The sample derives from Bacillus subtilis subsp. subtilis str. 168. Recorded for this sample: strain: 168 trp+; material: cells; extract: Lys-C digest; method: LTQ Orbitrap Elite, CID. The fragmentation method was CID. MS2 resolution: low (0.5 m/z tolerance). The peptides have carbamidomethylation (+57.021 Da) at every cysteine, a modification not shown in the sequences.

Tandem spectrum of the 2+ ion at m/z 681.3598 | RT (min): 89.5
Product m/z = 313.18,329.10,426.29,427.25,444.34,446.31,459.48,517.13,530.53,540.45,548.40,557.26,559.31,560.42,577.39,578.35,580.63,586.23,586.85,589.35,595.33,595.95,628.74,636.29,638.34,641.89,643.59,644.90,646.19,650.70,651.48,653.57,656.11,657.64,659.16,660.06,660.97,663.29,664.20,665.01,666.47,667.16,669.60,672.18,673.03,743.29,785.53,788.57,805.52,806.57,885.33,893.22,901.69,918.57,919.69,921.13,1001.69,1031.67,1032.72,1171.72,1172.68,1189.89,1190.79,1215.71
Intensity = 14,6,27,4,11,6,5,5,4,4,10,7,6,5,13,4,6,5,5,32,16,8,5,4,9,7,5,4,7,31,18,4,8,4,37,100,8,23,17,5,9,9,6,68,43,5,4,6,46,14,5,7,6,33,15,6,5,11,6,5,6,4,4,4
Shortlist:
1) (carb)-EGTLIEVMNGKK	85%
Monoisotopic mass: 1360.7021 Da
Matched intensity: 38%
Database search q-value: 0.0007
Protein match: Cell wall-associated protease (wprA, P54423)
Location: 754-765
Protein's organism: Bacillus subtilis
Observed mass: 1360.705 Da
Fragment annotation:
313.18	b3-H2O
426.29	b4-H2O
444.34	b4
446.31	y4
557.26	b5
559.31	y5-H2O
577.39	y5
578.35	y5 13C
595.33	y11^2+
672.18	p-H2O^2+
785.53	b7
805.52	y7
806.57	y7 13C
918.57	y8
919.69	y8 13C
1031.67	y9
1032.72	y9 13C
1171.72	y11-H2O
1172.68	y11-NH3
1215.71	b11